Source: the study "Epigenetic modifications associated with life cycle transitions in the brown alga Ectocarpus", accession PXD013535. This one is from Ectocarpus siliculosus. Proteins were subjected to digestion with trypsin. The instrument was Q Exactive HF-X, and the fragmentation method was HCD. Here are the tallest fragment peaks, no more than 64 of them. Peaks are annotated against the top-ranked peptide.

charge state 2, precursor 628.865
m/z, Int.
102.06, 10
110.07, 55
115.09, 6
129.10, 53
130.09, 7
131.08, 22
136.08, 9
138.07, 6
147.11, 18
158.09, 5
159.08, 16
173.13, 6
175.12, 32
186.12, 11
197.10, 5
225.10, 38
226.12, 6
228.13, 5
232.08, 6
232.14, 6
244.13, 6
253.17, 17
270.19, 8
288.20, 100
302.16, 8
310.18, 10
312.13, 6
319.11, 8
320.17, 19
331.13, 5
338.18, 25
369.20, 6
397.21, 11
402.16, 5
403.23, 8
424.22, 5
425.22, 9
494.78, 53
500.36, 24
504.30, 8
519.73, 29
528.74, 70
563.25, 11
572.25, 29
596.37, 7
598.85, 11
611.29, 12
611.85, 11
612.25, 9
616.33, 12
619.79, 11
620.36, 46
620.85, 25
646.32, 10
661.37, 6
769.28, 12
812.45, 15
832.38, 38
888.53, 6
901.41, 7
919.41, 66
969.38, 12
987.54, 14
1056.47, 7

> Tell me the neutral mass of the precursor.
Take the m/z, subtract 1.00728, multiply what remains by 2, and you get 1255.715 Da.

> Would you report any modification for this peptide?
None to report.

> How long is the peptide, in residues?
10 residues long.

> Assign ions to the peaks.
175.12 y1+, 232.14 y2+, 369.20 y3+, 596.37 y5+, 987.54 y8+, 270.19 b2+, 661.37 b5+, 888.53 b7+, 158.09 y1-NH3+, 253.17 b2-NH3+, 504.30 b8-H2O++, 620.36 precursor-NH3++, 102.06 imm E, 110.07 imm H, 136.08 imm Y

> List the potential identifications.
{"LRYVEVKHGR": "98%"}
Looks chimeric with: LSHSGEQDDLR (2+), giving 288.20 y2+, 338.18 b3+, 403.23 y3+, 425.22 b4+, 646.32 y5+, 832.38 y7+, 919.41 y8+, 1056.47 y9+